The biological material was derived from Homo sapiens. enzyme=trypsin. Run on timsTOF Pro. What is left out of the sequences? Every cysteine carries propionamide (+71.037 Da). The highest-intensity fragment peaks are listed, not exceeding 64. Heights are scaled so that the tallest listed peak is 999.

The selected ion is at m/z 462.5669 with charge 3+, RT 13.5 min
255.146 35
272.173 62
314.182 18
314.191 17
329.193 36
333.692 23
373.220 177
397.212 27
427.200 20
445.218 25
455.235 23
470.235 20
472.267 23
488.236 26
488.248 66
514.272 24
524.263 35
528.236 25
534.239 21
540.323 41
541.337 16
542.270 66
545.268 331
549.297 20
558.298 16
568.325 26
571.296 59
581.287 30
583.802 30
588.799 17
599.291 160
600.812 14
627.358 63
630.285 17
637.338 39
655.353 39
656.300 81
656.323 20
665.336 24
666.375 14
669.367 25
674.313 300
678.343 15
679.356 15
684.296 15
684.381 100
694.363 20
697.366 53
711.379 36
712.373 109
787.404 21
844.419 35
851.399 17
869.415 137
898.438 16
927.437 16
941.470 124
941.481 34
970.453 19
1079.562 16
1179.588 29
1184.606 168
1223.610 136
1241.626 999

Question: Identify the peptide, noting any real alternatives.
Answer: GSGSRPGIEGDTPR
Reliability: 99%

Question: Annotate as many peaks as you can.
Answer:
255.146  y2-17
272.173  y2
373.220  y3
397.212  internal-PGIE
445.218  b5
470.235  y4-18
488.248  y4
514.272  a6
524.263  b6-18
542.270  b6
545.268  y5
549.297  y10^2
571.296  a7
581.287  b7-18
583.802  y11-18^2
599.291  b7
656.300  y6-18
656.323  y13-17^2
674.313  y6
684.381  a8
694.363  b8-18
712.373  b8
787.404  y7
844.419  y8
898.438  b10
941.470  y9
1079.562  y10-18
1184.606  y11
1223.610  y12-18
1241.626  y12

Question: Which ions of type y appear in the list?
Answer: y2, y3, y4, y5, y6, y7, y8, y9, y10, y11 and y12.

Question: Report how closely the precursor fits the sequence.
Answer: The error is +6.7 ppm, given a calculated m/z of 462.5638.